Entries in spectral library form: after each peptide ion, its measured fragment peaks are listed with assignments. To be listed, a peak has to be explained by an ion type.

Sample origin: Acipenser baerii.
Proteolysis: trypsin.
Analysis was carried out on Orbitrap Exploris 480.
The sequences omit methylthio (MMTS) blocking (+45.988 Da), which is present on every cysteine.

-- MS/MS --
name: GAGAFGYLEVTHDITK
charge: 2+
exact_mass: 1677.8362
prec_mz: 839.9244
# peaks
mz=101.070 rel=0.10 label=a2+;
mz=110.071 rel=0.07 label=imm H;
mz=120.082 rel=0.25 label=imm F;
mz=136.076 rel=0.14 label=imm Y;
mz=147.110 rel=0.15 label=y1+;
mz=186.087 rel=0.40 label=b3+;
mz=229.130 rel=0.33 label=a4+;
mz=248.162 rel=0.14 label=y2+;
mz=257.126 rel=0.35 label=b4+;
mz=333.158 rel=0.05 label=GAFG internal;
mz=361.249 rel=0.05 label=y3+;
mz=368.161 rel=0.06 label=FGY internal;
mz=376.199 rel=0.17 label=a5+;
mz=404.193 rel=0.07 label=b5+;
mz=433.218 rel=0.06 label=a6+;
mz=461.216 rel=0.05 label=b6+;
mz=467.225 rel=0.09 label=EVTH internal;
mz=476.273 rel=0.11 label=y4+;
mz=606.266 rel=0.11 label=b7-H2O+;
mz=613.332 rel=0.25 label=y5+;
mz=714.379 rel=0.40 label=y6+;
mz=719.356 rel=0.06 label=b8-H2O+;
mz=813.448 rel=0.30 label=y7+;
mz=924.478 rel=0.08 label=y8-H2O+;
mz=942.489 rel=0.48 label=y8+;
mz=1055.572 rel=0.69 label=y9+;
mz=1218.638 rel=0.27 label=y10+;
mz=1257.652 rel=0.09 label=y11-H2O+;
mz=1275.659 rel=1.00 label=y11+;
mz=1318.620 rel=0.08 label=b13+;
mz=1422.727 rel=0.18 label=y12+;
mz=1550.799 rel=0.06 label=y14+
Assignment confidence: 99%

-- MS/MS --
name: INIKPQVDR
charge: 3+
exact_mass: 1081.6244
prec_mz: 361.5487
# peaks
mz=200.138 rel=0.26 label=a2+;
mz=226.120 rel=0.04 label=PQ internal;
mz=228.135 rel=0.05 label=b2+;
mz=242.187 rel=0.02 label=IK internal;
mz=273.121 rel=0.01 label=y2-NH3+;
mz=290.146 rel=0.02 label=y2+;
mz=325.187 rel=0.02 label=PQV internal;
mz=389.215 rel=0.03 label=y3+;
mz=517.272 rel=0.05 label=y4+;
mz=597.302 rel=0.04 label=y5-NH3+;
mz=614.326 rel=1.00 label=y5+;
mz=742.421 rel=0.31 label=y6+;
mz=952.523 rel=0.03 label=y8-NH3+;
mz=969.553 rel=0.04 label=y8+
Assignment confidence: 99%